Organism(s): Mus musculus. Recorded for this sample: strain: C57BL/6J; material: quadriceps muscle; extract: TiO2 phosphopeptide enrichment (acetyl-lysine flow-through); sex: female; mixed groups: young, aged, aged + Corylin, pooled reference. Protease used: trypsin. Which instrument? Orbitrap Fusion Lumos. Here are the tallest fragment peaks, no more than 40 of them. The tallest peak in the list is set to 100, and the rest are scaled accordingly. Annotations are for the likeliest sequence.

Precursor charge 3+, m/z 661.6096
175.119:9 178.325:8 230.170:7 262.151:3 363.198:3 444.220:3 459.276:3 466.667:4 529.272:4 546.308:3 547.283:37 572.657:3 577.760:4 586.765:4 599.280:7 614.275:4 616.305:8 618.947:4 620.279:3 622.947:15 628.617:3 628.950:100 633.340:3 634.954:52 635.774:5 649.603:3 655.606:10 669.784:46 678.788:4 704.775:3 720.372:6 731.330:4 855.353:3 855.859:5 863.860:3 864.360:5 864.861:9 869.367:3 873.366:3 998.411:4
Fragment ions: y1 = 175.12, y2 = 262.15, y3 = 363.20, y5 = 547.28, b2 = 459.28, b3 = 546.31, b4 = 633.34, b5 = 720.37, b6 = 869.37, b7 = 998.41, b8++ = 577.76, y7-H3PO4 = 731.33, y8-H3PO4++ = 444.22, b10-H3PO4++ = 669.78, b14-H3PO4++ = 855.86, p-H3PO4+++ = 628.95, p-H2O+++ = 655.61, intact tag = 230.17
Rank 1: (tmt)-TQSSSC(mmts)ERDS(ph)PSTSR (99%)
Molecular formula: C69[13C]4H125N23[15N]O34PS2 | Calculated monoisotopic mass: 1981.8074 Da | Precursor mass error: -0.2 ppm | Source protein: Peripheral plasma membrane protein CASK (Cask, O70589) | Location: 573-587 | Protein's organism: Mus musculus | Observed mass: 1981.807 Da | Residues whose order the peaks leave open: T1-Q2, D9-S10, P11-S12